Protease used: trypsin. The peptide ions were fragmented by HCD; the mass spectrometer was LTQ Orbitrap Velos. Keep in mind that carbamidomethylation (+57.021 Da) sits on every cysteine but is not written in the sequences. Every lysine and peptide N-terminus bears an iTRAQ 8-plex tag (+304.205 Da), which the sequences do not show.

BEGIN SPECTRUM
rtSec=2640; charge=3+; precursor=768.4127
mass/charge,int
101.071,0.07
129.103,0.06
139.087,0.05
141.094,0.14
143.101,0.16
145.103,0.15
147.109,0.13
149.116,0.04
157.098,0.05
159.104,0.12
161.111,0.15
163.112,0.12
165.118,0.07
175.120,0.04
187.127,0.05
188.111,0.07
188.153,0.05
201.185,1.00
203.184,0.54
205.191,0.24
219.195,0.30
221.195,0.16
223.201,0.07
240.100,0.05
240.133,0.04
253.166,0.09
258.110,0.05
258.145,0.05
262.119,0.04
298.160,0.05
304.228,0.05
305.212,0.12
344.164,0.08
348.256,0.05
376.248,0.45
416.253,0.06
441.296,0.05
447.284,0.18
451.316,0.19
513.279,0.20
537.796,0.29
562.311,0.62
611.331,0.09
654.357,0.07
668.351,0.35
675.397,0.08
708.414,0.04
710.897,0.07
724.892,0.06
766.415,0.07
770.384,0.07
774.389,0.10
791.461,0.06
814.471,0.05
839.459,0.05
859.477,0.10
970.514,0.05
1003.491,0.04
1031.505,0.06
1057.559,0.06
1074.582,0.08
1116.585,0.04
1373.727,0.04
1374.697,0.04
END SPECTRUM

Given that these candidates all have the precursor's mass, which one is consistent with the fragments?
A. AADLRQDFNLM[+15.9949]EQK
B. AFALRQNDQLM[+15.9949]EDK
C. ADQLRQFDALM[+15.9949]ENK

A (AADLRQDFNLM[+15.9949]EQK). How many b and y ions does each candidate match? 12 for A, 2 for B and 3 for C.

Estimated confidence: very strong
Identified fragments: 451.316 y1; 708.414 y3; 376.248 b1; 447.284 b2; 562.311 b3; 675.397 b4; 416.253 b5^2+; 1074.582 b7; 537.796 b7^2+; 611.331 b8^2+; 668.351 b9^2+; 724.892 b10^2+; 791.461 y4-CH4SO; 814.471 b5-NH3; 1057.559 b7-NH3; 348.256 a1; 513.279 internal DLRQ; 101.071 Q immonium; 305.212 whole tag